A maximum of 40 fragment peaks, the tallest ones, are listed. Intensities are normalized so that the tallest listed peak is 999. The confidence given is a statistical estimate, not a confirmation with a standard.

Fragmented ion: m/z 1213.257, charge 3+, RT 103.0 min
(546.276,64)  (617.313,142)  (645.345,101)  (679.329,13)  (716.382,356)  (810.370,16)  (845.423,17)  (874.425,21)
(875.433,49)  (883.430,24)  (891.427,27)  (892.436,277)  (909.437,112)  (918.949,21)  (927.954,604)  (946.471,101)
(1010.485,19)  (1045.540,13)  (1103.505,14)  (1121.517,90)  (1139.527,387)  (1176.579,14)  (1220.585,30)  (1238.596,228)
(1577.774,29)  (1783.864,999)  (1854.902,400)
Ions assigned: no assignments
Peptide: not identified
Neutral mass: 3636.749 Da

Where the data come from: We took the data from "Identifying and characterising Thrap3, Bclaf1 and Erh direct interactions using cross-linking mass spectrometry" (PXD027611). Organism(s): Mus musculus. Nuclear extract anti-ARID1A IP on Protein G Dynabeads, on-bead DSSO cross-linking, Tris quench, LysC/trypsin digestion, high-pH reversed-phase fractionation (8 fractions), nanoLC C18 Orbitrap Lumos, CID-MS2/MS3 targeted on DSSO mass difference. Experimental condition: strain: mouse embryonic stem cells; material: nuclear extract; treatment: DSSO cross-linking; extract: anti-ARID1A immunoprecipitation, high-pH reversed-phase fractionated. The digestion used trypsin. Fragmentation: CID; instrument: Orbitrap Fusion Lumos.